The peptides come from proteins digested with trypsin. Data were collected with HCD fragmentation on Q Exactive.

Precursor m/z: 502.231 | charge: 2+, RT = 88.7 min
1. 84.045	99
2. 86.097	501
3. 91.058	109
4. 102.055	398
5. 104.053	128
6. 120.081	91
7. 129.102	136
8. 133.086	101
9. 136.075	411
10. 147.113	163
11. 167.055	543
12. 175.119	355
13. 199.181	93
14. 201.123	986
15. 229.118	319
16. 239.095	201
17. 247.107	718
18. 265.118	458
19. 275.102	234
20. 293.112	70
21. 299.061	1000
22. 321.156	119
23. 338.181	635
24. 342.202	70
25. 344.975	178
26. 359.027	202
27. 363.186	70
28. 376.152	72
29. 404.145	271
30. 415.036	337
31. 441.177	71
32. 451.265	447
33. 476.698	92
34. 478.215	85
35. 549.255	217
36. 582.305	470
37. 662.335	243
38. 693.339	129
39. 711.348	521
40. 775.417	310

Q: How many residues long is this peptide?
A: 7 residues.

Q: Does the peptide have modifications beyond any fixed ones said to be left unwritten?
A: None.

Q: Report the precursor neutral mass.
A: 1002.447 Da, i.e. (m/z − 1.00728) × 2.

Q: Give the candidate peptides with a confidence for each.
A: EYEMIYR
Match probability: 0.99

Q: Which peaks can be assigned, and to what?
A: 84.045 imm(E-H2O) | 86.097 imm(L/I) | 102.055 a1 | 104.053 imm(M) | 136.075 imm(Y) | 175.119 y1 | 265.118 a2 | 275.102 b2-H2O | 293.112 b2 | 321.156 y2-NH3 | 338.181 y2 | 404.145 b3-H2O | 451.265 y3 | 582.305 y4 | 693.339 y5-H2O | 711.348 y5